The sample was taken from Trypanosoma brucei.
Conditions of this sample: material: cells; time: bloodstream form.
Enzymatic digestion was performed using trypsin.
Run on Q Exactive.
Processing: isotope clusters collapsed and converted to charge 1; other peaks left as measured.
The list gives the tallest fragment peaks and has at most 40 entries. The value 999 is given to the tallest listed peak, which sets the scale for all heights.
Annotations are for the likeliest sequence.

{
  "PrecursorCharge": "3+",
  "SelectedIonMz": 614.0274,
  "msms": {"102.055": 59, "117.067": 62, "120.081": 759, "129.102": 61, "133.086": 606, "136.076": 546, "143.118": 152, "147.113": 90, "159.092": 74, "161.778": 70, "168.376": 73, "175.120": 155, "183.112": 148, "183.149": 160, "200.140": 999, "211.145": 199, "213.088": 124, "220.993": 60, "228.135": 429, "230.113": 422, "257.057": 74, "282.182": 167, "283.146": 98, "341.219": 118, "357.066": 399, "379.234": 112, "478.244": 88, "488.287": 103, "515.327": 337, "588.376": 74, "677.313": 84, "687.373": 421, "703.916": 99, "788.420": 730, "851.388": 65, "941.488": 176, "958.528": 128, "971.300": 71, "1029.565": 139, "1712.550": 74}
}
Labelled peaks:
200.140,a2
120.081,imm(F)
788.420,y7
228.135,b2
687.373,y6
515.327,y4
211.145,int. IP
941.488,y9-NH3
282.182,int. PIA
183.149,int. IP-CO
175.120,y1
1029.565,y10
958.528,y9
341.219,b3
488.287,b4
Potential peptides:
1. NLIFIPIAGLTGDNLIR (99%)
Formula: C85H142N22O23; Calculated mass: 1839.0618 Da; Matched intensity: 57%; Backbone bonds with an ion: 9 of 16; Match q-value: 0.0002; Source protein: Eukaryotic release factor 3, putative (Tb11.02.4030, Q385F3); Location: 441-457; Neutral mass: 1839.060 Da; Order not shown by the fragments: N1-L2, I5-I7, G9-L10, G12-D13, N14-I16